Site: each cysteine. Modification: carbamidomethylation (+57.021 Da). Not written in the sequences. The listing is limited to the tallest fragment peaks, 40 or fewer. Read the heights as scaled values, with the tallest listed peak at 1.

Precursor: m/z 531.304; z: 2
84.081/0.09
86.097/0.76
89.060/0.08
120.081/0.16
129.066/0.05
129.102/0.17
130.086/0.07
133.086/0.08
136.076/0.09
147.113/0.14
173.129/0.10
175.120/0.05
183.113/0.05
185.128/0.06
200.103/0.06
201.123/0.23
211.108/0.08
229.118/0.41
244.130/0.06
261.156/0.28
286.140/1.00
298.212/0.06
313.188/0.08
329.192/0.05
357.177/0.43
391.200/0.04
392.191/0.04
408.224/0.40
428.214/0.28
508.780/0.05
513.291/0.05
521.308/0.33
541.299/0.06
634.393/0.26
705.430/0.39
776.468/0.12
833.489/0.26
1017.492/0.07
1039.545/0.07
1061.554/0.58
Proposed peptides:
1. [+27.9949]-SLGAAIIFNK [0.90]
Modifications: formylation on the N-terminus
Chemical formula: C49H80N12O14
Cleavages seen: 8 of 9
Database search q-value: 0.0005
Measured neutral mass: 1060.593 Da
Fragment assignments: immonium K-NH3 = 84.081, immonium L/I = 86.097, immonium F = 120.081, GA internal = 129.066, y1-H2O+ = 129.102, y1-NH3+ = 130.086, y1+ = 147.113, AI internal = 185.128, GAA internal = 200.103, a2+ = 201.123, b2-H2O+ = 211.108, b2+ = 229.118, y2-NH3+ = 244.130, y2+ = 261.156, b3+ = 286.140, AII internal = 298.212, LGAA internal = 313.188, b4+ = 357.177, y3-NH3+ = 391.200, y3+ = 408.224, b5+ = 428.214, y4+ = 521.308, b6+ = 541.299, y5+ = 634.393, y6+ = 705.430, y7+ = 776.468, y8+ = 833.489

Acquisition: The sample was sourced from Arabidopsis thaliana. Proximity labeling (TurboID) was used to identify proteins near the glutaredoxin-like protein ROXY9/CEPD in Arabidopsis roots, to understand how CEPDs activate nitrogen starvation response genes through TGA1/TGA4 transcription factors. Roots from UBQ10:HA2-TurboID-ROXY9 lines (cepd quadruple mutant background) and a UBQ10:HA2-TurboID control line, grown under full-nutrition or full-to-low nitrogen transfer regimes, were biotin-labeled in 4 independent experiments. Conditions of this sample: strain: Col-0; material: root; treatment: biotin 150 µM, 1 h; extract: streptavidin pull-down of biotinylated proteins. The proteins had been digested by trypsin. Measurements were performed with Q Exactive HF as the instrument. Fragment peaks have been charge-reduced to 1+ wherever their charge could be determined.